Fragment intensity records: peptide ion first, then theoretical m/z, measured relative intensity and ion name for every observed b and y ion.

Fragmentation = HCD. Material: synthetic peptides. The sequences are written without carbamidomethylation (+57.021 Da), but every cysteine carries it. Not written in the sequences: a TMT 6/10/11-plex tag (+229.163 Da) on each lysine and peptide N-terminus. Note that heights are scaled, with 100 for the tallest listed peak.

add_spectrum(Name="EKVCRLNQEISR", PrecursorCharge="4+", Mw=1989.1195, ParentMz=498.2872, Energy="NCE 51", mass=np.array([175.119,262.151,358.739,359.213,375.235,408.273,453.604,488.289,496.290,504.278,632.336,679.903,746.379,859.463]), int=np.array([100,42,50,20,36,30,5,11,5,16,12,4,20,11]), label=["y1","y2","b2(2+)","b1","y3","b3(2+)","b7(3+)","b4(2+)","b8(3+)","y4","y5","b7(2+)","y6","y7"])

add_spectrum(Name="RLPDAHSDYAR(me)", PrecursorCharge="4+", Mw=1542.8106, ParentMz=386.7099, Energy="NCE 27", mass=np.array([189.135,193.639,212.121,250.181,260.172,307.182,313.151,336.193,349.161,356.221,374.535,381.680,386.271,391.740,417.199,423.235,428.889,460.269,474.712,503.785,523.239,538.262,561.299,625.294,711.435,782.472]), int=np.array([13,5,2,1,21,25,4,8,2,100,42,6,2,49,12,62,1,46,3,3,8,31,13,31,3,4]), label=["y1","b1(2+)","y3(2+)","b2(2+)","y2","b6(3+)","y5(2+)","b7(3+)","y9(3+)","b4(2+)","b8(3+)","y6(2+)","b1","b5(2+)","y7(2+)","y3","b9(3+)","b6(2+)","y8(2+)","b7(2+)","y9(2+)","y4","b8(2+)","y5","b4","b5"])

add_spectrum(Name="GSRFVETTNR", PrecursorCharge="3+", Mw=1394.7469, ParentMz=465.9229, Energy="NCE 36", mass=np.array([175.119,265.666,289.162,339.200,388.734,390.210,453.256,491.257,503.780,554.303,555.289,611.325,719.368,866.437]), int=np.array([100,74,15,22,16,34,55,92,38,45,16,90,44,49]), label=["y1","b3(2+)","y2","b4(2+)","b5(2+)","y3","b6(2+)","y4","b7(2+)","b8(2+)","y9(2+)","b9(2+)","y6","y7"])

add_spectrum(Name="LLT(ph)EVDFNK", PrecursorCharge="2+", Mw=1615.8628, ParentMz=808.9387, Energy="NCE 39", mass=np.array([343.254,376.276,456.338,490.319,637.387,752.414,851.482,980.525]), int=np.array([100,42,41,27,69,32,20,18]), label=["b1","y1","b2","y2","y3","y4","y5","y6"])

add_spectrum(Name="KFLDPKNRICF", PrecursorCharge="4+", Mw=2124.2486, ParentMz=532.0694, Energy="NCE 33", mass=np.array([166.086,294.218,326.117,367.752,424.294,472.978,481.807,510.992,582.331,769.921]), int=np.array([2,3,2,2,2,3,100,1,81,1]), label=["y1","b1(2+)","y2","b2(2+)","b3(2+)","b6(3+)","b4(2+)","b7(3+)","y7(2+)","y10(2+)"])

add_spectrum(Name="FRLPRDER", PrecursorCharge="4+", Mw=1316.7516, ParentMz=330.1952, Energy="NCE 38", mass=np.array([175.119,267.173,288.148,300.531,304.162,323.716,336.675,338.873,372.242,377.239,393.217,419.188,672.342]), int=np.array([43,67,4,5,100,7,34,6,2,20,12,19,2]), label=["y1","b2(2+)","y4(2+)","b5(3+)","y2","b3(2+)","y5(2+)","b6(3+)","b4(2+)","b1","y6(2+)","y3","y5"])